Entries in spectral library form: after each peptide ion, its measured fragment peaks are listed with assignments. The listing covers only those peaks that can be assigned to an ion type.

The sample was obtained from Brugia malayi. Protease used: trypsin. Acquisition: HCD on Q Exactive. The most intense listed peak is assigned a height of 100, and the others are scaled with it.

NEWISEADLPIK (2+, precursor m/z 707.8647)
102.055 25 [E immonium]
129.102 19 [y1-H2O]
130.086 16 [y1-NH3]
147.112 29 [y1]
159.091 100 [W immonium]
173.127 8 [internal-IS-CO]
183.148 49 [internal-LP-CO]
189.086 9 [internal-SE-CO]
199.070 19 [internal-SE-H2O]
201.122 10 [internal-IS]
211.143 20 [internal-LP]
216.097 41 [a2]
217.081 16 [internal-SE]
226.081 22 [b2-H2O]
244.091 46 [b2]
260.196 9 [y2]
357.247 50 [y3]
403.143 8 [internal-SEAD]
430.169 52 [b3]
470.330 17 [y4]
656.392 8 [y6]
872.467 54 [y8]
985.550 32 [y9]
1171.628 24 [y10]
How sure: very high, 99%